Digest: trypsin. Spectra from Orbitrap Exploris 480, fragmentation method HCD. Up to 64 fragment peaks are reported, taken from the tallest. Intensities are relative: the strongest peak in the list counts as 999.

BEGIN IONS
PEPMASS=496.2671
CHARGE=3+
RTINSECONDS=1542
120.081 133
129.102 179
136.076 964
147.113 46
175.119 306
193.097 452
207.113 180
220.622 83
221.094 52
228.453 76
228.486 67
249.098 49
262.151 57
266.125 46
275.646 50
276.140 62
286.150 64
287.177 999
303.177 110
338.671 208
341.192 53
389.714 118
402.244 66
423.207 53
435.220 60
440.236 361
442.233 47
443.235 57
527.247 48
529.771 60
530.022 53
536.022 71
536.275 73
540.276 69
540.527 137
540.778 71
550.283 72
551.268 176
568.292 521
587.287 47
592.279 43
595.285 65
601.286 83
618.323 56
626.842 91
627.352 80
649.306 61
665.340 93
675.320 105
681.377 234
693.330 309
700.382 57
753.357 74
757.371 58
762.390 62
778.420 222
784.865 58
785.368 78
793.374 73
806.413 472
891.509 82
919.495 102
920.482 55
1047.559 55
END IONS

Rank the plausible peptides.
{"SFGRGSTLIQHQR": 0.99}

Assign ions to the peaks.
175.12	y1
303.18	y2
440.24	y3
220.62	y3^2
568.29	y4
681.38	y5
341.19	y5^2
626.84	y11^2
700.38	y12^2
592.28	b6
693.33	b7
806.41	b8
919.50	b9
1047.56	b10
286.15	y2-NH3
423.21	y3-NH3
550.28	y4-H2O
551.27	y4-NH3
276.14	y4-NH3^2
618.32	y11-NH3^2
675.32	b7-H2O
207.11	a2
665.34	a7
778.42	a8
891.51	a9
266.13	QH internal
120.08	F immonium

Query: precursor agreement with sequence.
The calculated value is m/z 496.2673, and the resulting error is -0.4 ppm.

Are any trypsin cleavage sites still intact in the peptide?
1, on the C-terminal side of R4.